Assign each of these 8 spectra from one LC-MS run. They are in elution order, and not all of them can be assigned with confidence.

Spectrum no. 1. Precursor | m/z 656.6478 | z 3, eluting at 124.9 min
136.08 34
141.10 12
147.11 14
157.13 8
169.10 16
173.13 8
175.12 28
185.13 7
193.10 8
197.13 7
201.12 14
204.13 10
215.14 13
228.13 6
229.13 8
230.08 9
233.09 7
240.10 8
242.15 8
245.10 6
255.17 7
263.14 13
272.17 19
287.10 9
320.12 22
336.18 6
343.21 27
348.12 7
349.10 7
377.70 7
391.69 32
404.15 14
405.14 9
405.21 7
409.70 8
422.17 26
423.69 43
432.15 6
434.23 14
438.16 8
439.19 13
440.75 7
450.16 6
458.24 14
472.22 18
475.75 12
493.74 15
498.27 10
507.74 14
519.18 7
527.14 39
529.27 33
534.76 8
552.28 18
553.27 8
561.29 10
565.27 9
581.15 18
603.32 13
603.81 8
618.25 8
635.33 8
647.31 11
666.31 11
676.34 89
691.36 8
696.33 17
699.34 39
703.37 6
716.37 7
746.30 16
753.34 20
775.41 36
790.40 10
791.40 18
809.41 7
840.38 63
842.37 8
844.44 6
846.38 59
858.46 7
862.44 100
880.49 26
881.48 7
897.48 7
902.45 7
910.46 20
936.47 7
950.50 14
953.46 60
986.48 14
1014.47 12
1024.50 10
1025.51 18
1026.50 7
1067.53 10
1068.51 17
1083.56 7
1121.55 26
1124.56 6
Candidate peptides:
1) ATHEIFM(ox)PALSSTMTEGK selected as M+1 - 0.99
Peak labels:
* 840.38 = y8
* 953.46 = y9
* 846.38 = b7
* 423.69 = b7++
* 699.34 = b6
* 1121.55 = y11
* 320.12 = internal STM
* 753.34 = y7
* 552.28 = b5
* 472.22 = b8++
* 1025.51 = y10 M+1
* 147.11 = y1
* 434.23 = y4
* 507.74 = b9++
* 986.48 = a9
* 439.19 = b4
* 1014.47 = b9
* 666.31 = y6
* 1024.50 = y10
* 204.13 = y2
* 561.29 = y11++
* 565.27 = y5
* 553.27 = b5 M+1
* 1026.50 = y10 M+2

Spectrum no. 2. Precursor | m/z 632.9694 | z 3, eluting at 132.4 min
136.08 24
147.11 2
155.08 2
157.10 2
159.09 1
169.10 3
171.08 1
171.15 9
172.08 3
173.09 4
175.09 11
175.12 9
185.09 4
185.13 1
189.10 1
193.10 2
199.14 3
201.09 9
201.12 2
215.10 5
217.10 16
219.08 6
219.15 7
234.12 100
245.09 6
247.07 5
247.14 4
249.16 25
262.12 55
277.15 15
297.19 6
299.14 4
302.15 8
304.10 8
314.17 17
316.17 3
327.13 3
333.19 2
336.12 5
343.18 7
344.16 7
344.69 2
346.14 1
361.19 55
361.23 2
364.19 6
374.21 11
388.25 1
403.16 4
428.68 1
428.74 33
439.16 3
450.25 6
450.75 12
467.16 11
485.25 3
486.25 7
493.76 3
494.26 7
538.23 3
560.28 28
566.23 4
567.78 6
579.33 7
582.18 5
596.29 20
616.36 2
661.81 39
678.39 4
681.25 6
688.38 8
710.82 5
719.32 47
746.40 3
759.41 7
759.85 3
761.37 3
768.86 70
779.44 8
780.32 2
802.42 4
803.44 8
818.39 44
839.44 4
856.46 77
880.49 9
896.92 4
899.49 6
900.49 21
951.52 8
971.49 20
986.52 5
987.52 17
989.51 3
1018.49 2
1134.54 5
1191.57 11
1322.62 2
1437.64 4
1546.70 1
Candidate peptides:
1) NFVVDMGYDPAKGE(me)GQR - 0.45
Peak labels:
* 234.12 = a2
* 856.46 = y8
* 768.86 = y14++
* 262.12 = b2
* 361.19 = b3
* 719.32 = y13++
* 818.39 = y15++
* 661.81 = y12++
* 428.74 = y8++
* 560.28 = y5
* 136.08 = imm. Y
* 596.29 = y11++
* 971.49 = y9
* 314.17 = internal VVD
* 1191.57 = y11
* 467.16 = internal DMGY
* 201.09 = internal GE(me)
* 175.12 = y1
* 171.15 = internal VV-CO
* 688.38 = y6
* 304.10 = internal DMG
* 344.16 = b3-NH3
* 759.41 = y7
* 219.15 = internal FV-CO
* 343.18 = b3-H2O
* 486.25 = y9++
* 245.09 = b2-NH3
* 567.78 = y10++
* 297.19 = internal PAK
* 219.08 = internal DM-CO
* 336.12 = internal GYD
* 247.07 = internal DM
* 215.10 = internal VD
* 1134.54 = y10
* 403.16 = internal VDMG
* 1437.64 = y13
* 247.14 = internal FV
* 173.09 = internal GE(me)-CO
* 839.44 = y8-NH3
* 759.85 = y14-H2O++
* 169.10 = internal PA
* 199.14 = internal VV
* 333.19 = a3
* 1322.62 = y12
* 344.69 = y6++
* 346.14 = internal VDM

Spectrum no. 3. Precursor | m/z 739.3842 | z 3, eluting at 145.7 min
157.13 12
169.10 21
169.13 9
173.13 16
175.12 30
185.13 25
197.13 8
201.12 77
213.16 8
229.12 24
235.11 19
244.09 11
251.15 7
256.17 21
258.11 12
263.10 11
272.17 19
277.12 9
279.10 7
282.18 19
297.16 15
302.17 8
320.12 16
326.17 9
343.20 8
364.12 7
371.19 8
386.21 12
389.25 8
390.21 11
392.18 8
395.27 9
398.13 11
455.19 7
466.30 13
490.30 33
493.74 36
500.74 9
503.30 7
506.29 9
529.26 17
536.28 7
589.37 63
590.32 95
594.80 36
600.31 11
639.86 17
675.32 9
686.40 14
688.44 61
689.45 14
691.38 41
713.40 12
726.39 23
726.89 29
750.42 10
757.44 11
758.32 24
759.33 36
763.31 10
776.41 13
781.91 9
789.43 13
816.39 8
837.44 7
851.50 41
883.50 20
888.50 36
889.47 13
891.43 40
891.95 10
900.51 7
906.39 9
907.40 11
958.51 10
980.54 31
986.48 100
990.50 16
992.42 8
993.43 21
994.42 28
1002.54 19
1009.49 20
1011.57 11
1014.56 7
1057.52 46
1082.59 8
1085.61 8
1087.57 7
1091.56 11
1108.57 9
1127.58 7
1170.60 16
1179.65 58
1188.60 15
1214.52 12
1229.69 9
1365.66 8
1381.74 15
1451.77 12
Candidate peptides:
1) VLLHNDPVNSM(ox)EYVVTTLR - 0.85
2) VLLHNDPVNTM(ox)DYVVTTLR - 0.10
Another sequence also explains some of the peaks.
Peak labels (first sequence):
* 589.37 = y5
* 688.44 = y6
* 851.50 = y7
* 888.50 = b8
* 490.30 = y4
* 980.54 = y8
* 175.12 = y1
* 1002.54 = b9
* 789.43 = b7
* 386.21 = b7-H2O++
* 1108.57 = parent++
* 389.25 = y3
* 213.16 = b2
* 302.17 = internal VTT
* 392.18 = internal EYV
* 536.28 = b10-H2O++
* 1127.58 = y9
* 364.12 = internal SM(ox)E

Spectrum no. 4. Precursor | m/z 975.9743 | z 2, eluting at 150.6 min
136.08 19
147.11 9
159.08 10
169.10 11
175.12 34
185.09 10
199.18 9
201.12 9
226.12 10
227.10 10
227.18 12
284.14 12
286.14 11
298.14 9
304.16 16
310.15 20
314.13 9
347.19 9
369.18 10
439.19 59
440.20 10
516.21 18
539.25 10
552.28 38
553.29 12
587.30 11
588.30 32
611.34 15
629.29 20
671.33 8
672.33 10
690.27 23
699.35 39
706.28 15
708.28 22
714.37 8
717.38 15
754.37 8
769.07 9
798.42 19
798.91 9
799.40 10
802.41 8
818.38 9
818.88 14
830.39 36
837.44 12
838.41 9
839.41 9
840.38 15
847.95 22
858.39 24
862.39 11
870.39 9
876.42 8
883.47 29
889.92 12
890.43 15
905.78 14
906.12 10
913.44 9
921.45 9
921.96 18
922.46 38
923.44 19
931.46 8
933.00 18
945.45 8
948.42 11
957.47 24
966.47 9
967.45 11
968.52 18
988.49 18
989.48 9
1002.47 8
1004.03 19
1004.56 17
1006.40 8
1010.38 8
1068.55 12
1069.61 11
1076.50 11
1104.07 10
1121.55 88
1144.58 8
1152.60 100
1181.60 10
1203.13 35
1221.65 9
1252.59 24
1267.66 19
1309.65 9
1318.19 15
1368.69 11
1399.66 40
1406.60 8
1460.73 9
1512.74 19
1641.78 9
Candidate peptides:
1) ATHEIFMPALSSTMTEGK - 0.90
Peak labels:
* 1121.55 = y11
* 439.19 = b4
* 1399.66 = y13
* 699.35 = b6
* 552.28 = b5
* 830.39 = b7
* 1252.59 = y12
* 310.15 = b3
* 1512.74 = y14
* 890.43 = y16++ M+1
* 840.38 = y8
* 889.92 = y16++
* 553.29 = b5 M+1
* 967.45 = parent-NH3++
* 440.20 = b4 M+1
* 147.11 = y1
* 1641.78 = y15

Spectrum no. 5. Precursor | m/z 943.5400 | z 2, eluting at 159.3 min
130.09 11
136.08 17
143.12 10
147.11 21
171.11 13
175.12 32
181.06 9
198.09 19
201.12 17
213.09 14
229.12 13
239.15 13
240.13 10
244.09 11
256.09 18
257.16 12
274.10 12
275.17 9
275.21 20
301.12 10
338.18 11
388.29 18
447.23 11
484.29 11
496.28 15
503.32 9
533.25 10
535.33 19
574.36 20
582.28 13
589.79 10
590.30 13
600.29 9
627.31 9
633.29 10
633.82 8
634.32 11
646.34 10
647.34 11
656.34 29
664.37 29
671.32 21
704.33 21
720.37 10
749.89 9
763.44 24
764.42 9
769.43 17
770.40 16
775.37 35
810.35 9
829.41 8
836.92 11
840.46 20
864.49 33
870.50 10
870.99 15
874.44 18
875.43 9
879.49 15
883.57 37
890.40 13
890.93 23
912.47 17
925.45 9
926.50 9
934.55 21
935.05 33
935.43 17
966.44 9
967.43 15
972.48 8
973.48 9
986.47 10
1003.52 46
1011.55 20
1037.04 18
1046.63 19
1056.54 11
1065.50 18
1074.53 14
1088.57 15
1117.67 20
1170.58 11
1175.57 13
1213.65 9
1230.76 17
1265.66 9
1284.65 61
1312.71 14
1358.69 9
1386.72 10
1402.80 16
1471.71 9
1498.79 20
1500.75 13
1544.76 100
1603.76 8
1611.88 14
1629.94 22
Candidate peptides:
1) K(me)NGGIGDIAYPLVADLKK - 0.90
Peak labels:
* 1003.52 = b10
* 883.57 = y8
* 935.05 = parent-NH3++
* 664.37 = y12-H2O++
* 656.34 = b7
* 1629.94 = y16
* 147.11 = y1
* 934.55 = parent-H2O++
* 574.36 = y5
* 1498.79 = b15
* 840.46 = b9
* 1117.67 = y10
* 275.21 = y2
* 1046.63 = y9
* 388.29 = y3
* 1230.76 = y11
* 136.08 = imm. Y
* 769.43 = b8
* 1402.80 = y13
* 870.99 = b17++ M+1
* 496.28 = internal PLVAD
* 1312.71 = b13
* 1611.88 = b16
* 239.15 = b2-H2O
* 257.16 = b2
* 484.29 = b5
* 130.09 = y1-NH3
* 240.13 = b2-NH3
* 870.50 = b17++
* 749.89 = b15++
* 1213.65 = b12
* 503.32 = y4

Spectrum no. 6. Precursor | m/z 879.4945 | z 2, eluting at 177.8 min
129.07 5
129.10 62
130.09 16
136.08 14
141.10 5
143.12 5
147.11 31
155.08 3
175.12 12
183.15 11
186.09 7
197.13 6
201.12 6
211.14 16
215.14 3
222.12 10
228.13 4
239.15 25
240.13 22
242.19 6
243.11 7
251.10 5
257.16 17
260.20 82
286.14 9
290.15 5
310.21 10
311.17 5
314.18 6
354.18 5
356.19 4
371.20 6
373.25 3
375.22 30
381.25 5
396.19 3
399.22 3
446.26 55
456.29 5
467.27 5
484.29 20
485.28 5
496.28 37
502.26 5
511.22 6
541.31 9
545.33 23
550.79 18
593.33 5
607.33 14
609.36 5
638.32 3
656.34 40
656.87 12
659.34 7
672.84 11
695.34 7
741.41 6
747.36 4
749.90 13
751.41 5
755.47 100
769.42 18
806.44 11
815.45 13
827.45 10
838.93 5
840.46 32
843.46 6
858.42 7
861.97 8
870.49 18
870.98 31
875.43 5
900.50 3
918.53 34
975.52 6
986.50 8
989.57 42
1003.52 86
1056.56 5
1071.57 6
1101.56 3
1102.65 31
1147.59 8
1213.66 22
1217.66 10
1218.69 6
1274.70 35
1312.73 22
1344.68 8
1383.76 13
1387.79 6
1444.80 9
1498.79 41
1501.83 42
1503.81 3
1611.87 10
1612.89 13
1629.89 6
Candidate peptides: no confident match

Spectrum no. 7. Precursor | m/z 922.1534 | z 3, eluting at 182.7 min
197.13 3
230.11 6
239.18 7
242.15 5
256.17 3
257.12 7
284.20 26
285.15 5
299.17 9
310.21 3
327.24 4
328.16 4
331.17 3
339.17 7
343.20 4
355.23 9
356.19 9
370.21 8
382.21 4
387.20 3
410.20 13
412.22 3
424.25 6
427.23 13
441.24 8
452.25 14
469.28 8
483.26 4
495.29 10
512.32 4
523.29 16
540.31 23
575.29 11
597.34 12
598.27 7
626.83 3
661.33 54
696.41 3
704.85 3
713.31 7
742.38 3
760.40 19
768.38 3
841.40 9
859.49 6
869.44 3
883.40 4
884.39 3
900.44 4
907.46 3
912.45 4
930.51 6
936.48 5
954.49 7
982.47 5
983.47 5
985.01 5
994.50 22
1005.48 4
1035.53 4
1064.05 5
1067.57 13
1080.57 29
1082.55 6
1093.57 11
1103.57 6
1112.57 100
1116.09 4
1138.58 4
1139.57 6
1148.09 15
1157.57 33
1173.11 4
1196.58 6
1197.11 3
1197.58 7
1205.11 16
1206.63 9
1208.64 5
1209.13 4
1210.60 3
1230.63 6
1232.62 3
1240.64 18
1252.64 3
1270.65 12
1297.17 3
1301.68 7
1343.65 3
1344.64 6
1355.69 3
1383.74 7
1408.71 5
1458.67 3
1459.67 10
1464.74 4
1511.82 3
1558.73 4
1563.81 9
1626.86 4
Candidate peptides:
1) VAIANAPGTGVADDKLIYAYLPEM(ox)VR selected as M+1 - 0.99
Peak labels:
* 1112.57 = y20++
* 1157.57 = y9
* 1080.57 = y20-CH4SO++
* 284.20 = b3
* 540.31 = b6
* 994.50 = y8
* 760.40 = y6
* 1240.64 = y23++
* 1205.11 = y22++
* 523.29 = b6-NH3
* 1148.09 = y21++
* 452.25 = b5-NH3
* 1270.65 = y10
* 1093.57 = y9-CH4SO
* 299.17 = internal IAN
* 355.23 = b4
* 469.28 = b5
* 370.21 = internal AIAN
* 257.12 = internal ANA
* 1383.74 = y11
* 1196.58 = y22-NH3++
* 1103.57 = y20-H2O++
* 930.51 = y8-CH4SO
* 1208.64 = y23-CH4SO++
* 1064.05 = y19++
* 985.01 = y17++
* 1209.13 = y23-CH4SO++ M+1
* 1173.11 = y22-CH4SO++
* 512.32 = a6
* 1626.86 = y13
* 483.26 = internal PGTGVA
* 1116.09 = y21-CH4SO++
* 327.24 = a4
* 1035.53 = y18++
* 412.22 = internal PGTGV
* 1511.82 = y12
* 696.41 = y6-CH4SO
* 256.17 = internal AIA
* 1297.17 = y24++

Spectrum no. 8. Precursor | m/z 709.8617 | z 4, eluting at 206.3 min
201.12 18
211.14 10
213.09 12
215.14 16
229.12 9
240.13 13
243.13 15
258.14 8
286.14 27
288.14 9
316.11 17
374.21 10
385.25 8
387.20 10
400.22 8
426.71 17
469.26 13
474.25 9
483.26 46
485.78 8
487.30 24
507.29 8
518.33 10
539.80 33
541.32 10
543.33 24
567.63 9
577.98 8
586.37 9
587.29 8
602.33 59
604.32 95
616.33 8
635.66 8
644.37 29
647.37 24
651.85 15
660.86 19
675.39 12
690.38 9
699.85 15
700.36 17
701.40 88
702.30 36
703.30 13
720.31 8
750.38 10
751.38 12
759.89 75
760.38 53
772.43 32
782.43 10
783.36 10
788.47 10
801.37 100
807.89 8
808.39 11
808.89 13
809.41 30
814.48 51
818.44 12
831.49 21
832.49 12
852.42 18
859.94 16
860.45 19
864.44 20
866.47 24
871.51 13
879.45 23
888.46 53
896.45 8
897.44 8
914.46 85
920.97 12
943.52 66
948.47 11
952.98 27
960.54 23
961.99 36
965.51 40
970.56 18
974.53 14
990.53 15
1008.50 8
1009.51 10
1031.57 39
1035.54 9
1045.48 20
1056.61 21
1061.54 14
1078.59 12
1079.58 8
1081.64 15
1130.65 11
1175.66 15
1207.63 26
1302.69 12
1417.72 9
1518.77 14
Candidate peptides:
1) KQTGGDDVLFGTVTN(deam)GDVAEAIEAATKK - 0.98
Peak labels:
* 801.37 = b8
* 914.46 = b9
* 759.89 = y15++
* 760.38 = y15++ M+1
* 888.46 = y18++
* 1031.57 = y10
* 702.30 = b7
* 961.99 = y19++
* 809.41 = y16++
* 952.98 = y19-H2O++
* 286.14 = internal DVA
* 647.37 = y6
* 879.45 = y18-H2O++
* 960.54 = y9
* 831.49 = y8
* 860.45 = y17++ M+1
* 201.12 = internal TV
* 700.36 = y14-H2O++
* 215.14 = internal IE-CO
* 859.94 = y17++
* 243.13 = internal IE
* 651.85 = y13++
* 1061.54 = b10
* 1518.77 = y15
* 703.30 = b7 M+1
* 240.13 = b2-NH3
* 832.49 = y8 M+1
* 1302.69 = y13
* 751.38 = y15-NH3++
* 1130.65 = y11
* 518.33 = y5
* 783.36 = b8-H2O
* 1417.72 = y14
* 897.44 = b27+++
* 587.29 = b6
* 258.14 = internal GTV
* 896.45 = b9-H2O

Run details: The peptides result from digestion with trypsin. Data were collected with HCD fragmentation on Q Exactive.